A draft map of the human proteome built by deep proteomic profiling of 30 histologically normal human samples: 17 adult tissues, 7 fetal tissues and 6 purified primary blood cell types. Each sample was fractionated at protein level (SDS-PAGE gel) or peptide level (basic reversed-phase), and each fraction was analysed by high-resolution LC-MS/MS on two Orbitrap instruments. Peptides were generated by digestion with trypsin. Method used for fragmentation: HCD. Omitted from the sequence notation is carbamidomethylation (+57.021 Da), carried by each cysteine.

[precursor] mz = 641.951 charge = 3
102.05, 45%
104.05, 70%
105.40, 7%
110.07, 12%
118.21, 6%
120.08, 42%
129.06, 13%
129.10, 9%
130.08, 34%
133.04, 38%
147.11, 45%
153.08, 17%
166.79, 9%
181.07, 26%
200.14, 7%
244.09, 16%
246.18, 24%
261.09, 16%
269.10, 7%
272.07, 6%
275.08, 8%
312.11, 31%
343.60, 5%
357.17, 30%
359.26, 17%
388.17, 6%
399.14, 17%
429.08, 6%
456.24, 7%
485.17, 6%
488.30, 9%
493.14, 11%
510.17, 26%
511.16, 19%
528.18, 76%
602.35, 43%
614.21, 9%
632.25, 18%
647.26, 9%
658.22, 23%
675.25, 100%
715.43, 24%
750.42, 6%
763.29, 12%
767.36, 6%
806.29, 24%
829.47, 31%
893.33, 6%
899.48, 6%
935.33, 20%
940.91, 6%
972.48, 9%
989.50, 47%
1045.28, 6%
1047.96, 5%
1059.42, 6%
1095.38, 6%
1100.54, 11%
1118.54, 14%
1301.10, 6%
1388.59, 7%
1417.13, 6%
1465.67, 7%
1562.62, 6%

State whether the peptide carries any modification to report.
Yes, this peptide has carbamylation on the N-terminus.

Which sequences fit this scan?
(carb)-HMSEFMECNLNELVK (99%)

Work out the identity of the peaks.
675.25 b5, 528.18 b4, 104.05 immonium M, 989.50 y8, 102.05 immonium E, 147.11 y1, 602.35 y5, 120.08 immonium F, 133.04 immonium C(cam), 130.08 y1-NH3, 829.47 y7, 312.11 b2, 357.17 internal-LNE, 181.07 b1, 510.17 b4-H2O, 715.43 y6, 246.18 y2, 806.29 b6, 935.33 b7, 359.26 y3, 153.08 a1, 399.14 b3, 244.09 internal-NE, 261.09 internal-ME, 1118.54 y9, 110.07 immonium H, 1100.54 y9-H2O, 129.10 y1-H2O, 488.30 y4, 972.48 y8-NH3, 647.26 a5, 275.08 internal-CN, 456.24 internal-NELV

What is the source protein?
Proteasome subunit alpha type-1 (PSMA1, P25786), residues 175 to 189.

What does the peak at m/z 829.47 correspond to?
m/z 829.47: y7, the last 7 residues (NLNELVK), charge 1+.

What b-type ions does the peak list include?
b1, b2, b3, b4, b5, b6 and b7.

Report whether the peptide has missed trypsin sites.
The peptide contains none.